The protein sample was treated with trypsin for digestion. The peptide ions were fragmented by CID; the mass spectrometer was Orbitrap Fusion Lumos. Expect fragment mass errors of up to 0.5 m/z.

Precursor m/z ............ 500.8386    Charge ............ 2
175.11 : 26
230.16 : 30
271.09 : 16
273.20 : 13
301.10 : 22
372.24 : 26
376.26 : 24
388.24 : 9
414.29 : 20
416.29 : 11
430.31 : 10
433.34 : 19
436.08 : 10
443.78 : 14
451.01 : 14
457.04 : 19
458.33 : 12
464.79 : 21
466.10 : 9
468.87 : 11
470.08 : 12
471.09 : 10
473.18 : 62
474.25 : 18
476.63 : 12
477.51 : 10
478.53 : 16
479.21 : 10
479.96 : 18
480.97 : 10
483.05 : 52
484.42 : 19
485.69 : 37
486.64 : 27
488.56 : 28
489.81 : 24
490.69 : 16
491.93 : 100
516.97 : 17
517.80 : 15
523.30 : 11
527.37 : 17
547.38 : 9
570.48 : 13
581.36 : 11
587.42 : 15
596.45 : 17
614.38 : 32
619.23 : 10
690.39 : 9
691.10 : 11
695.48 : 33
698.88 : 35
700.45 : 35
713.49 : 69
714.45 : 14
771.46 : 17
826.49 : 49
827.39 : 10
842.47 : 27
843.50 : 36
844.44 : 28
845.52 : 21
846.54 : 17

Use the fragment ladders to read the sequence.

The precursor m/z of 500.8386 at charge 2+ translates to a neutral mass of 999.663 Da.

Starting from water plus a proton (19.018), the y series reads from the C-terminus:
y1 175.11: +156.09 = R
y? 474.25: +299.14 = possibly L/I + W
y? 587.42: +113.17 = L/I
y? 700.45: +113.03 = L/I
Last y ion to MH+: 300.22 = A with the terminal +229.16

b series, N-terminal residue first, counted from a proton (1.007):
b1 301.10: +300.09 = A with the terminal +229.16
b2 414.29: +113.19 = L/I
b3 527.37: +113.08 = L/I
b4 614.38: +87.01 = S
b5 713.49: +99.11 = V
b6 826.49: +113.00 = L/I
Between the last b ion and the whole peptide (MH+ - H2O): 156.17 = R

The matched sequence, (tmt)-ALLSVLR, has a theoretical mass of 999.664 Da. The steps do not tell L from I, so the letters chosen there are not shown by the ladders.

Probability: 98%
Identified fragments: 491.93 is prec-H2O 2+; 713.49 is b5; 826.49 is b6; 700.45 is y6; 695.48 is b5-H2O; 614.38 is b4; 175.11 is y1; 301.10 is b1; 414.29 is b2; 474.25 is y4; 527.37 is b3; 587.42 is y5; 714.45 is b5 iso1; 273.20 is a1; 827.39 is b6 iso1